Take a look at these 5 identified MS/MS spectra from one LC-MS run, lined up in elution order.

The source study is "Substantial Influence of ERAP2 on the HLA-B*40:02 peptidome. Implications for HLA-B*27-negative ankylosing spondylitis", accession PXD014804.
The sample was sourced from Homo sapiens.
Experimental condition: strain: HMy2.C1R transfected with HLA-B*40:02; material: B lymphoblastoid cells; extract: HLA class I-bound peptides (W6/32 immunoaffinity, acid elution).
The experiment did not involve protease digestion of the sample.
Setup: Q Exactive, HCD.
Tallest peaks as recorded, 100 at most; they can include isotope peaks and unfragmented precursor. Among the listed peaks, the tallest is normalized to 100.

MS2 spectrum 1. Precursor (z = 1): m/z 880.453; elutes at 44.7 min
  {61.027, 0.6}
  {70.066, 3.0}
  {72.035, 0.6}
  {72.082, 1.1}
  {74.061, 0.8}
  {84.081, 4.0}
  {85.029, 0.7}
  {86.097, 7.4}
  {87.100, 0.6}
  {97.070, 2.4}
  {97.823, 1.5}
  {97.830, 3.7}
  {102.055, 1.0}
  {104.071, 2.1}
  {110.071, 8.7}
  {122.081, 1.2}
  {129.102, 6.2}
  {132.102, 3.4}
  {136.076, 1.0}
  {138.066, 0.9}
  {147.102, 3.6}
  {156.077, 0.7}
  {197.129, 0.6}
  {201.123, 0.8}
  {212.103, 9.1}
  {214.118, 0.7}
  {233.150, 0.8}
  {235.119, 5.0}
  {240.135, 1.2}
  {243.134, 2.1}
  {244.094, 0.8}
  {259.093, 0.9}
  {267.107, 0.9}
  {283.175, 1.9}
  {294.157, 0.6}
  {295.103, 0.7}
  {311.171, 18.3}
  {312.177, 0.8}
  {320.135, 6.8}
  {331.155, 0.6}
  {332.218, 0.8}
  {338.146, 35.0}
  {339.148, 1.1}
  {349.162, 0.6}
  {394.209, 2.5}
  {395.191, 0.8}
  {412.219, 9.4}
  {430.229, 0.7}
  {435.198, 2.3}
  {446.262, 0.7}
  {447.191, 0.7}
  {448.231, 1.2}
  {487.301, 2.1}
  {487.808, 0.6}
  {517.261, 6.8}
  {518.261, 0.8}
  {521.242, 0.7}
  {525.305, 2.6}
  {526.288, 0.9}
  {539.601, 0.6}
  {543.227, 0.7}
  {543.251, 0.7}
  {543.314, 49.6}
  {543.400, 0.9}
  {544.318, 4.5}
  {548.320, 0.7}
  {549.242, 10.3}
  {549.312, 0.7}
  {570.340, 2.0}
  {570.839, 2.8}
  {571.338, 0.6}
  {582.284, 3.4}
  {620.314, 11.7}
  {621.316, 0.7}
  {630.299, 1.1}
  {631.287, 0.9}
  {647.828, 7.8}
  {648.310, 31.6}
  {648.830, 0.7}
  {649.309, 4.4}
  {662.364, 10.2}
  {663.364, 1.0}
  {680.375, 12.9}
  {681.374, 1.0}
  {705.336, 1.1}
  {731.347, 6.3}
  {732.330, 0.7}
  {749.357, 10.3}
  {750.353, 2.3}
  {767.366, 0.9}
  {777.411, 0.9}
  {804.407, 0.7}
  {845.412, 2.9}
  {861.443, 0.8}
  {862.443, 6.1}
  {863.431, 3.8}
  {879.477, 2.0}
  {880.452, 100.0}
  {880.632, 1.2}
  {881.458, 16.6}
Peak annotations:
70.066 immonium P
72.082 immonium V
74.061 immonium T
86.097 immonium L/I
87.100 immonium L/I M+1
102.055 immonium E
110.071 immonium H
132.102 y1
201.123 int VT
212.103 int PN
214.118 int NV
233.150 y2
235.119 int HP
267.107 int EH
311.171 int PNV
312.177 int PNV M+1
332.218 y3
338.146 b3
339.148 b3 M+1
349.162 int HPN
412.219 int PNVT
435.198 b4
446.262 y4
448.231 int HPNV
525.305 y5-18
526.288 y5-17
543.314 y5
544.318 y5 M+1
549.242 b5
620.314 a6
621.316 a6 M+1
630.299 b6-18
631.287 b6-17
648.310 b6
649.309 b6 M+1
662.364 y6-18
663.364 y6-18 M+1
680.375 y6
681.374 y6 M+1
731.347 b7-18
732.330 b7-17
749.357 b7
862.443 parent-18
863.431 parent-17
880.452 parent
881.458 parent M+1
Likeliest peptide: AEHPNVTL, 99%

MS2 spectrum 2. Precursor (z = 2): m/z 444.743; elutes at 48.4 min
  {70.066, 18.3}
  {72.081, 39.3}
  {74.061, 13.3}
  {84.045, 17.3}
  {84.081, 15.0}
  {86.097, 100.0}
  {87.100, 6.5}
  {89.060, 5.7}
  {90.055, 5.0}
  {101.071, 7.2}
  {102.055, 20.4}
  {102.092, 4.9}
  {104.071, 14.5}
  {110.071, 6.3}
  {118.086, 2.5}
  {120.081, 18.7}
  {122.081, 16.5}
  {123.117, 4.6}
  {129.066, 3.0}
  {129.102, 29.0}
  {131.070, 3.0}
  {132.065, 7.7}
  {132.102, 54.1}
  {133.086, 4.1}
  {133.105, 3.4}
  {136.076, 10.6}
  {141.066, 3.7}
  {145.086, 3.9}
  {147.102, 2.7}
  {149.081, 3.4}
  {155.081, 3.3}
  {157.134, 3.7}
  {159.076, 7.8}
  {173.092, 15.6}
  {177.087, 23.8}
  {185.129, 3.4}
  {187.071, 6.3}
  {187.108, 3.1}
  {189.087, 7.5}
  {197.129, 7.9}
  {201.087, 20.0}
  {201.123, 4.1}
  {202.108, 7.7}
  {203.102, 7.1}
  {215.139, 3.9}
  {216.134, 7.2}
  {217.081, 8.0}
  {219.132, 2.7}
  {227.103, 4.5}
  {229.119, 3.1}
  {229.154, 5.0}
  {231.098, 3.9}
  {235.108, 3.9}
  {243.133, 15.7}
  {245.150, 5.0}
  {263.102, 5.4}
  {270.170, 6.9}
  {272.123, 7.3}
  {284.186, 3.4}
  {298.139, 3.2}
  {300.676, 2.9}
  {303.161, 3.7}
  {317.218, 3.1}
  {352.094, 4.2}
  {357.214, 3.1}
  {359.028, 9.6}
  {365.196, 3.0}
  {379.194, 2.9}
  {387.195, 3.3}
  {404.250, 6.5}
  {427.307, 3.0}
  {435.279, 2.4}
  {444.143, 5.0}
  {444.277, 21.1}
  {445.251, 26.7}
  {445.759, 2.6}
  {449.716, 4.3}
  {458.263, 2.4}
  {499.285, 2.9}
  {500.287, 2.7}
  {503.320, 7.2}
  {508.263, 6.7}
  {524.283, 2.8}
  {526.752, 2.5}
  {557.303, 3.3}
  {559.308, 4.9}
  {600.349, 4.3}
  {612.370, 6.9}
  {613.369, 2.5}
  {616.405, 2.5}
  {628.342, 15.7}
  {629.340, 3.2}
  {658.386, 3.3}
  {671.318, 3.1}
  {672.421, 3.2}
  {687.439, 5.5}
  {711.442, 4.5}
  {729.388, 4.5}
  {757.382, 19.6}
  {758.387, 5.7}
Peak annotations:
74.061 a1
84.045 immonium E-18
86.097 immonium L/I
87.100 immonium L/I M+1
102.055 immonium E
132.102 y1
133.105 y1 M+1
203.102 a2
231.098 b2
243.133 y2-18
379.194 b7^2+
387.195 b3
557.303 b5
600.349 a6
628.342 b6
629.340 b6 M+1
658.386 y6
729.388 a7
757.382 b7
758.387 b7 M+1
Likeliest peptide: TERLGAEL, 90%
Protein match: Phosphoribosyl pyrophosphate synthase-associated protein 1 (PRPSAP1, Q14558); Protein positions: 27-34; Protein's organism: Homo sapiens

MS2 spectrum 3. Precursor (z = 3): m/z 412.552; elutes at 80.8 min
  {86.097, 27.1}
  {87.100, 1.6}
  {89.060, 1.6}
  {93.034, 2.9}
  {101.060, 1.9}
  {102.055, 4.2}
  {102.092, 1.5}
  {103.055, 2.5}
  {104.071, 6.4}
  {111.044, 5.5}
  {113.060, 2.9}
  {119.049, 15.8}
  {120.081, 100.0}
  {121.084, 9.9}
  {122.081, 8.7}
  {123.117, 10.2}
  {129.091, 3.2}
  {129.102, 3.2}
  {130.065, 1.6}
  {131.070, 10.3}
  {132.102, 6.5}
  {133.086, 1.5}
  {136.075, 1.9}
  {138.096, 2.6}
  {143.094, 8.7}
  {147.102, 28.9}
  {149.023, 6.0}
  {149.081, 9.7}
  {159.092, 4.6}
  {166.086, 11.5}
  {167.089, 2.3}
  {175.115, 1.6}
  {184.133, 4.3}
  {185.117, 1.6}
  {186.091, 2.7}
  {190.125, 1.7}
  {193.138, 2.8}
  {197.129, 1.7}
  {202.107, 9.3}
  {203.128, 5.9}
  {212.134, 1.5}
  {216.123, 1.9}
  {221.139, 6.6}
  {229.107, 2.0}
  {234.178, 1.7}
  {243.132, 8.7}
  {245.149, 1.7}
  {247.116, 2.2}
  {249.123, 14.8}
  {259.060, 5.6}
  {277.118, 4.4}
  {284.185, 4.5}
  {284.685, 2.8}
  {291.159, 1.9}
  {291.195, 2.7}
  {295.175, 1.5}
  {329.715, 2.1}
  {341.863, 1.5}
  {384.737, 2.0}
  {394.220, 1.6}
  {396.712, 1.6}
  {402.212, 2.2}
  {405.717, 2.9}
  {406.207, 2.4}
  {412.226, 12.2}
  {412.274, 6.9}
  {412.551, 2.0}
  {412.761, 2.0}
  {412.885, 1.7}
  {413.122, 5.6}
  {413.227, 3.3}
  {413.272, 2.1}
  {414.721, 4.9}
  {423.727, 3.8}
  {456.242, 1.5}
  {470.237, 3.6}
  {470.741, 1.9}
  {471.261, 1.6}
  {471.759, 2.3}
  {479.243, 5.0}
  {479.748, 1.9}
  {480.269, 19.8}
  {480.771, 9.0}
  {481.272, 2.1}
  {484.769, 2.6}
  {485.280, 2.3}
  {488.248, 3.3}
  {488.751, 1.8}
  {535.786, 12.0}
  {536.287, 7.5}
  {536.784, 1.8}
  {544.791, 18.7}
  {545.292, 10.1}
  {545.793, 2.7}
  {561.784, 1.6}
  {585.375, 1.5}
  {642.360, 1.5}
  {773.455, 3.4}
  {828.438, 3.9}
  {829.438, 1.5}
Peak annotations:
86.097 immonium L/I
87.100 immonium L/I M+1
102.055 immonium E
120.081 immonium F
121.084 immonium F M+1
132.102 y1
159.092 immonium W
243.132 y2-18
249.123 a2
277.118 b2
329.715 y5^2+
412.551 parent^3+
412.885 parent^3+ M+1
471.261 y7-18^2+
471.759 y7-17^2+
480.269 y7^2+
480.771 y7^2+ M+1
481.272 y7^2+ M+2
535.786 y8-18^2+
536.287 y8-18^2+ M+1
536.784 y8-18^2+ M+2
544.791 y8^2+
545.292 y8^2+ M+1
545.793 y8^2+ M+2
773.455 y6
Likeliest peptide: FEWDRKLEL, 99%
Protein match: Disks large-associated protein 5 (DLGAP5, Q15398); Protein positions: 449-457; Protein's organism: Homo sapiens

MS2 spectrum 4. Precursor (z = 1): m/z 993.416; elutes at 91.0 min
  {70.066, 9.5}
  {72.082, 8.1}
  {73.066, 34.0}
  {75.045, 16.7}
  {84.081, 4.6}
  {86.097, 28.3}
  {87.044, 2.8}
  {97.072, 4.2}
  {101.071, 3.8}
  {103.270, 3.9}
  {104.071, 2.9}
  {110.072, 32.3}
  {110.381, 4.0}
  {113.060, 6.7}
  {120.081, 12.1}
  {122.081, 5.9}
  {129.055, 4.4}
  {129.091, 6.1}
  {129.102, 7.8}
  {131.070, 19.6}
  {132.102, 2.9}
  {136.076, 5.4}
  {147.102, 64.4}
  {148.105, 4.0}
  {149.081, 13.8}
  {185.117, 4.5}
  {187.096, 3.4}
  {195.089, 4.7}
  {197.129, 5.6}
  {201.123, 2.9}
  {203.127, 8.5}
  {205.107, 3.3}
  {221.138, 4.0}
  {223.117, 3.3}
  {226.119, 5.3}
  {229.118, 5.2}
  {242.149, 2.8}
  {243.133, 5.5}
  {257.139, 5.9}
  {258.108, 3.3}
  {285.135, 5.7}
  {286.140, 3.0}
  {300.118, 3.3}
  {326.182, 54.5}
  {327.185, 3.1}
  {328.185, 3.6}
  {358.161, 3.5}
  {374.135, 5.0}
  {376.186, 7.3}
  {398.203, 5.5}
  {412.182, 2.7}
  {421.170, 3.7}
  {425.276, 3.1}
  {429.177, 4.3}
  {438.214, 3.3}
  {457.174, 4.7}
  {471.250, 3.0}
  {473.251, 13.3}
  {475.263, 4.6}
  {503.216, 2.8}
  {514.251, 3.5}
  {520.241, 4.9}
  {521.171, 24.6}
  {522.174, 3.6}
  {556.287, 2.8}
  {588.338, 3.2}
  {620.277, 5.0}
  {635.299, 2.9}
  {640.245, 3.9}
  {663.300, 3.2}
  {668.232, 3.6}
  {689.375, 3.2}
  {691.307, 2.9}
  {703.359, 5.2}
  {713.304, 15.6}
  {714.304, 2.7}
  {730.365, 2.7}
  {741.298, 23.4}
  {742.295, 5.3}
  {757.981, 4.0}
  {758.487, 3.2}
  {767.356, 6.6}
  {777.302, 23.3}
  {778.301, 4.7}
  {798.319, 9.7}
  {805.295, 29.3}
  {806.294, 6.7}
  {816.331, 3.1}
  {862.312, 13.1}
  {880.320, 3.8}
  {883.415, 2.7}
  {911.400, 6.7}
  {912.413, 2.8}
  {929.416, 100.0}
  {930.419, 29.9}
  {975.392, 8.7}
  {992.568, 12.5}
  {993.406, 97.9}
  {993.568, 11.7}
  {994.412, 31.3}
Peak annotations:
86.097 immonium L/I
101.071 immonium Q
110.072 immonium H
120.081 immonium F
132.102 y1
326.182 y3
327.185 y3 M+1
374.135 b3
457.174 b4-64
473.251 y4
521.171 b4
522.174 b4 M+1
556.287 y5-64
640.245 a5
668.232 b5
703.359 y6-64
741.298 b6-64
742.295 b6-64 M+1
767.356 y6
777.302 a6
778.301 a6 M+1
798.319 b7-64
805.295 b6
806.294 b6 M+1
862.312 b7
929.416 parent-64
930.419 parent-64 M+1
975.392 parent-18
Likeliest peptide: (pyro)-QDFM(ox)FHGI, 99%
Protein match: Condensin-2 complex subunit G2 (NCAPG2, Q86XI2); Protein positions: 287-294; Protein's organism: Homo sapiens

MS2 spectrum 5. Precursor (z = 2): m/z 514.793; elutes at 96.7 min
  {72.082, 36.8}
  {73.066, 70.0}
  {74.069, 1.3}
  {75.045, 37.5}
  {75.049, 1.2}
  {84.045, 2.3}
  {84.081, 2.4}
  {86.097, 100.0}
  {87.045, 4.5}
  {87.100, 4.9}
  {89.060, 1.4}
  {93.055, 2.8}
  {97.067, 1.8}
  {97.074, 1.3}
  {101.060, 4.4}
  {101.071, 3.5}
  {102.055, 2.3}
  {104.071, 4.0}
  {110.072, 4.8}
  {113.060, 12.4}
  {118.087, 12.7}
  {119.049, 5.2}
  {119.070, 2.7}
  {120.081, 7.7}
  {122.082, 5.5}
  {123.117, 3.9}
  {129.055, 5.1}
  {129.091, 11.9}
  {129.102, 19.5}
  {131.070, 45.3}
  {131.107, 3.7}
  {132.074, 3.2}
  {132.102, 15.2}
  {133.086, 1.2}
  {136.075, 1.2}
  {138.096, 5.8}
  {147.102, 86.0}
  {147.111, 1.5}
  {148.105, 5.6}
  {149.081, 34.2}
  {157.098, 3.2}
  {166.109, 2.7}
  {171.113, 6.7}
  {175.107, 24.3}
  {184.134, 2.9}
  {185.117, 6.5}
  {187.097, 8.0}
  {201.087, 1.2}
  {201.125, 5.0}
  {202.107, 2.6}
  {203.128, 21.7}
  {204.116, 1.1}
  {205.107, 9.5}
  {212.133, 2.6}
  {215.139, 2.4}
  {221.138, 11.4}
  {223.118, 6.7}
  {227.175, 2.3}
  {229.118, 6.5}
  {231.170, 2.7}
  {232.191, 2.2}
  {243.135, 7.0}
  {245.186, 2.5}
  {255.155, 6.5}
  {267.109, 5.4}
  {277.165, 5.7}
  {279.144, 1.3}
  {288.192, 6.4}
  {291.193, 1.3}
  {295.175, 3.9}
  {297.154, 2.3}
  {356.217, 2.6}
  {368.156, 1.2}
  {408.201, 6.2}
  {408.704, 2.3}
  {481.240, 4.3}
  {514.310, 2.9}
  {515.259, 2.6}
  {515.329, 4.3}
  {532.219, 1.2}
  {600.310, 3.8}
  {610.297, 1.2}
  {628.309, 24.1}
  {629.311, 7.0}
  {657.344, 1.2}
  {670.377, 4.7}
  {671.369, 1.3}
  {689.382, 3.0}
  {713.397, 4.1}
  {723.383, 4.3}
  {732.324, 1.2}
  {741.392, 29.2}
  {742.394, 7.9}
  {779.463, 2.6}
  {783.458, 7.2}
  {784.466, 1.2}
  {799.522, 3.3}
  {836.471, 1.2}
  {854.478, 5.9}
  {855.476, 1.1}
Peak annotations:
72.082 immonium V
84.045 immonium E-18
86.097 immonium L/I
87.100 immonium L/I M+1
102.055 immonium E
110.072 immonium H
118.087 y1
120.081 immonium F
157.098 y2-18
175.107 y2
267.109 b2
288.192 y3
368.156 b3
481.240 b4
600.310 a5
610.297 b5-18
628.309 b5
629.311 b5 M+1
713.397 a6
723.383 b6-18
741.392 b6
742.394 b6 M+1
836.471 b7-18
854.478 b7
855.476 b7 M+1
Likeliest peptide: HETLFILGV, 99%
Protein match: Ferredoxin-fold anticodon-binding domain-containing protein 1 (FDXACB1, Q9BRP7); Protein positions: 391-399; Protein's organism: Homo sapiens